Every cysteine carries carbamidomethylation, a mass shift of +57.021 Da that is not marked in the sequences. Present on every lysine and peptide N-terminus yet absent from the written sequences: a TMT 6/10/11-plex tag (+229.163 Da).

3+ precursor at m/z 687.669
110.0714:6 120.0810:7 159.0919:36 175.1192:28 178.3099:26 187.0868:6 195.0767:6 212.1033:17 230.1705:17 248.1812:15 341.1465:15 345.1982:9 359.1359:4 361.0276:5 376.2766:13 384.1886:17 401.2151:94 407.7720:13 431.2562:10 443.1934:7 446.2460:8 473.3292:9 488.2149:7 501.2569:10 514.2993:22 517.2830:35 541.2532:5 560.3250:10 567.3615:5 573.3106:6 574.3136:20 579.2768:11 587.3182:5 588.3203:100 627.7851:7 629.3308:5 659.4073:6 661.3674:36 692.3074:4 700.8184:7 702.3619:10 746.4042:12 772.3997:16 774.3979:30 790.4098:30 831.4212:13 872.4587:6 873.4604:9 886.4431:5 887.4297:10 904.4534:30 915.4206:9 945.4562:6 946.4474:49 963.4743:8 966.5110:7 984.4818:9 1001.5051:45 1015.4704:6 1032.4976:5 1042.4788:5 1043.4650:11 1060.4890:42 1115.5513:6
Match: DTAAWGDNPNEFIPER
Match confidence: secure
Also possible: none
Calculated mass: 2059.9802 Da
Explained intensity: 76%
Bond coverage: 14 of 15
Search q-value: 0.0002
Precursor neutral mass: 2059.985 Da
Residues the ladder does not order: P14-E15
What each peak is: b_4 at 588.32, y_3 at 401.22, b_7 at 946.45, y_8 at 1001.51, b_8 at 1060.49, imm(W) at 159.09, y_5 at 661.37, b_3 at 517.28, b_5 at 774.40, y_7 at 904.45, y_6 at 790.41, y_1 at 175.12, y_4 at 514.30, y_3-NH3 at 384.19, NP internal at 212.10, cleaved tag at 230.17, y_6-H2O at 772.40, PNE internal at 341.15, b_6 at 831.42, a_5 at 746.40, b_8-NH3 at 1043.47, y_8++ at 501.26, a_4 at 560.33, y_7-NH3 at 887.43, b_1 at 345.20, y_8-NH3 at 984.48, b_2 at 446.25, imm(F) at 120.08, PNEF internal at 488.21, y_9 at 1115.55, a_8 at 1032.50, y_7-H2O at 886.44, b_8-H2O at 1042.48, WGD internal at 359.14

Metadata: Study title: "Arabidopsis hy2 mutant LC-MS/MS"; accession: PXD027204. The specimen is from Arabidopsis thaliana. The sample: strain: Col-4; material: seedlings; genotype: wild type; medium: half-strength Murashige and Skoog, 1% sucrose, agar; fraction: 5. Digest: trypsin. Acquisition details: instrument Orbitrap Fusion Lumos, fragmentation HCD.